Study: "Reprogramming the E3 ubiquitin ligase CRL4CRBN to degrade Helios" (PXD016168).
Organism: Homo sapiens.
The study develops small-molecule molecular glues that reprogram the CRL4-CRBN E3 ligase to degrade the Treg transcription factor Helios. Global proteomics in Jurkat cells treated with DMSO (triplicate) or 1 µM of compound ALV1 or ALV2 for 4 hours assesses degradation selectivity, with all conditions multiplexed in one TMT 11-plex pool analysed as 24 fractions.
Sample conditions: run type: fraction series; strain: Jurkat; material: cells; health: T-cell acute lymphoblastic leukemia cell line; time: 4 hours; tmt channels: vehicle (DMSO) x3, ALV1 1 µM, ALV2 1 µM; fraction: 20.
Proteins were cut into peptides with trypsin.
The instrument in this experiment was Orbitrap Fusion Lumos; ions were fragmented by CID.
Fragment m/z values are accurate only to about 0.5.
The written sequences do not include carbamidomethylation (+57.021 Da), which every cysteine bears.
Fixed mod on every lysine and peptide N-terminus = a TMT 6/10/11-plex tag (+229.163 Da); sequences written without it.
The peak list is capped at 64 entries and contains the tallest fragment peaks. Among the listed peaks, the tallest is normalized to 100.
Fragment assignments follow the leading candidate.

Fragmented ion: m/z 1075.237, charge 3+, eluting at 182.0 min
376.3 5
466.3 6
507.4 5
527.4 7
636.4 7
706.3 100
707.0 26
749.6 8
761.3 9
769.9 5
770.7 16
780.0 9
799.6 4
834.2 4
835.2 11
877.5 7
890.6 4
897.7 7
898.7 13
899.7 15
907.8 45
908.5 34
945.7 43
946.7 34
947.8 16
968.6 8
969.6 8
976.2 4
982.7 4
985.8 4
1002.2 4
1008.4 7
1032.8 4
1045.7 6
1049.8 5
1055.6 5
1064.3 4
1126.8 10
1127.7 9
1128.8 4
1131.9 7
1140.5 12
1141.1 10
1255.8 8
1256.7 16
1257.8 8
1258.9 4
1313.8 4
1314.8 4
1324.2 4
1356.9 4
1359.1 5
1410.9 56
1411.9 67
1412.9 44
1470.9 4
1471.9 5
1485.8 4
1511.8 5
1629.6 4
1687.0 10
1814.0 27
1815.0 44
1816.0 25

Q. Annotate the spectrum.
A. y(1) +K at 376.3 | y(2) +M at 507.4 | y(3) +E at 636.4 | y(4) +L at 749.6 | y(6) +PV at 945.7 | y(9) +PDV at 1256.7 | y(10) +G at 1313.8 | y(11) +P at 1410.9 | y(11)^2 at 706.3 | y(13)^2 +QQ at 834.2 | y(14)^2 +S at 877.5 | y(17)^2 +ETN at 1049.8 | b(3) +VPT at 527.4 | b(7) at 897.7 | b(8) +A at 968.6 | b(9) +S at 1055.6 | b(10) +A at 1126.8 | b(11) +E at 1255.8 | b(12) +T at 1356.9 | b(13) +N at 1470.9 | b(16) +SQQ at 1814.0 | b(16)^2 at 907.8 | b(21)^2 at 1140.5 | b(16)-H2O^2 at 898.7 | b(10) iso1 at 1127.7 | y(9) iso1 at 1257.8 | y(10) iso1 at 1314.8

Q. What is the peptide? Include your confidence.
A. VPTPSSVASAETNSQQPGPDVPVLEMK
Confidence: high

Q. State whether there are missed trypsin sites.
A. No site was missed.

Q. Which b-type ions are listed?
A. b3, b7, b8, b9, b10, b11, b12, b13, b16 and b21.

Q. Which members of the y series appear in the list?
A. y1, y2, y3, y4, y6, y9, y10, y11, y13, y14 and y17.

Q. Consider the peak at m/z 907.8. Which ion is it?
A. That peak, m/z 907.8, is b(16)^2: the first 16 residues (VPTPSSVASAETNSQQ), charge 2+.